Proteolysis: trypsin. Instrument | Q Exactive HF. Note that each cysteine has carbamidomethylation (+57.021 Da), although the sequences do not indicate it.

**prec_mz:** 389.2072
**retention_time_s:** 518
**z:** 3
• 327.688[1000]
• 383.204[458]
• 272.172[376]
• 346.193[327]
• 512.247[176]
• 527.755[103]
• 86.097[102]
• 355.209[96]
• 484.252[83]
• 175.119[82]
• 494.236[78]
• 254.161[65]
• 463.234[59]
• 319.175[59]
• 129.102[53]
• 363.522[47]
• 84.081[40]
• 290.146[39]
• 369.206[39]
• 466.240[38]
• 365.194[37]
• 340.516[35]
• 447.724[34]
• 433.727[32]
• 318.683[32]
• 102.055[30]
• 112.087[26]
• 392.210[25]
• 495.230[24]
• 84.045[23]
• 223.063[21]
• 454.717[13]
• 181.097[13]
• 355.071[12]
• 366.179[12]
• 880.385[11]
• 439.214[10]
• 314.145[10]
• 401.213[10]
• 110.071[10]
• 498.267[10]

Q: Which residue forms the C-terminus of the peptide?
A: R = arginine.

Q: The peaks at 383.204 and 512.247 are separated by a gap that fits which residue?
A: It works out to 129.043, which fits glutamate (E) (residue mass 129.043).

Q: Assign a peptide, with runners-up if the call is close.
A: EPREPREPR 0.99

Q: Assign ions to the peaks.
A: 84.045 immonium E-H2O; 102.055 a1; 112.087 immonium R-NH3; 175.119 y1; 254.161 y2-H2O; 272.172 y2; 318.683 y5-H2O^2; 319.175 y5-NH3^2; 327.688 y5^2; 346.193 y8^3; 355.209 a3; 365.194 b3-H2O; 366.179 b3-NH3; 383.204 b3; 392.210 y6^2; 401.213 y3; 439.214 b7-NH3^2; 447.724 b7^2; 484.252 a4; 494.236 b4-H2O; 512.247 b4